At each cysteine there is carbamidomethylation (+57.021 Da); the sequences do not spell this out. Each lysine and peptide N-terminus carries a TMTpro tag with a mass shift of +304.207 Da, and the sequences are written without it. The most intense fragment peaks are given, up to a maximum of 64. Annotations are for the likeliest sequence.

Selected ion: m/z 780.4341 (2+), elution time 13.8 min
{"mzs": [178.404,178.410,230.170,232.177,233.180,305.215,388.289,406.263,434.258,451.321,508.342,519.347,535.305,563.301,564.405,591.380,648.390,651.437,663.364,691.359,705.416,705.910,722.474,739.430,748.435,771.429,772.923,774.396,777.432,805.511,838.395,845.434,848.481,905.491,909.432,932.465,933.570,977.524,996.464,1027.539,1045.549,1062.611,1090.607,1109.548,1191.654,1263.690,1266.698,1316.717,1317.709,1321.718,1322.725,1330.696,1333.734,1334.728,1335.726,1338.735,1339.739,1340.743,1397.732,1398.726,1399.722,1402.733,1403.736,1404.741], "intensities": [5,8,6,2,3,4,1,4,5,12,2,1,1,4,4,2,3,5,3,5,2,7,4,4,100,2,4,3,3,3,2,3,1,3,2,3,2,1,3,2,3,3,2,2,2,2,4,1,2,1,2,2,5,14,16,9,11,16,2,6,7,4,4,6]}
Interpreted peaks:
- tag ion, 305.215
- a1, 406.263
- b1, 434.258
- y1, 451.321
- a2, 535.305
- b2, 563.301
- y2, 564.405
- y3, 651.437
- a3, 663.364
- b3, 691.359
- y4, 722.474
- p-CH4SO++, 748.435
- p-H2O++, 771.429
- b4-CH4SO, 774.396
- y5-CH4SO, 805.511
- b4, 838.395
- b5-CH4SO, 845.434
- b5, 909.432
- b6-CH4SO, 932.465
- y6-CH4SO, 933.570
- b6, 996.464
- b7-CH4SO, 1045.549
- y7-CH4SO, 1062.611
- b7, 1109.548
Possible peptides:
- EEQM[+15.9949]ASIK, 99%
Elemental formula: C54[13C]14H116N12[15N]4O22S; Monoisotopic mass: 1558.8522 Da; Explained intensity: 51%; Organism: Homo sapiens

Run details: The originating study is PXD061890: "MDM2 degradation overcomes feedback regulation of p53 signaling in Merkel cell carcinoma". Source species: Homo sapiens. Cleaved with trypsin. Data were collected with HCD fragmentation on Orbitrap Fusion Lumos.